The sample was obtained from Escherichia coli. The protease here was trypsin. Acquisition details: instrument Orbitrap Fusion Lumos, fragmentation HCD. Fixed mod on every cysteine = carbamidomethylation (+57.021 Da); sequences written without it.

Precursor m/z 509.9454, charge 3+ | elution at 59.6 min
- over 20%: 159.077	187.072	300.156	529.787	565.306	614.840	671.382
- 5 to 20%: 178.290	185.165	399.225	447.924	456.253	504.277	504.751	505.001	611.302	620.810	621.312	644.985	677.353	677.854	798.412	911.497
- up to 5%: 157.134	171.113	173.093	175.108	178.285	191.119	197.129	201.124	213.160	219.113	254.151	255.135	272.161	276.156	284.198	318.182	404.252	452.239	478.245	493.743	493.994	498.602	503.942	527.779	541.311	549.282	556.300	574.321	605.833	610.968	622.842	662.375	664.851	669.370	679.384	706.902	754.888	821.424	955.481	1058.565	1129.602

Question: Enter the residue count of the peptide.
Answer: Peptide length = 13 residues.

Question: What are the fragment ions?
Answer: y2 +EK at 276.156, y3 +K at 404.252, y4 +H at 541.311, y5 +Q at 669.370, y6 +E at 798.412, y7 +L at 911.497, y7²⁺ at 456.253, y8 +F at 1058.565, y8²⁺ at 529.787, y9 +A at 1129.602, y9²⁺ at 565.306, y10²⁺ +V at 614.840, y11²⁺ +L at 671.382, y11³⁺ at 447.924, y12²⁺ +A at 706.902, b2 +DA at 187.072, b3 +L at 300.156, b4 +V at 399.225, y9-H2O²⁺ at 556.300, y10-H2O²⁺ at 605.833, y11-H2O²⁺ at 662.375, a2 at 159.077, a3 at 272.161, precursor-H2O³⁺ at 503.942, int. VA at 171.113, int. LV-CO at 185.165, int. AF-CO at 191.119, int. LV at 213.160, int. AF at 219.113, int. ALV at 284.198, int. VAF at 318.182, precursor-H2O³⁺ M+1 at 504.277

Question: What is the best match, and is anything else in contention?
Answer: DALVAFLEQHKEK
Estimated probability: 99%
Alternatives: n/a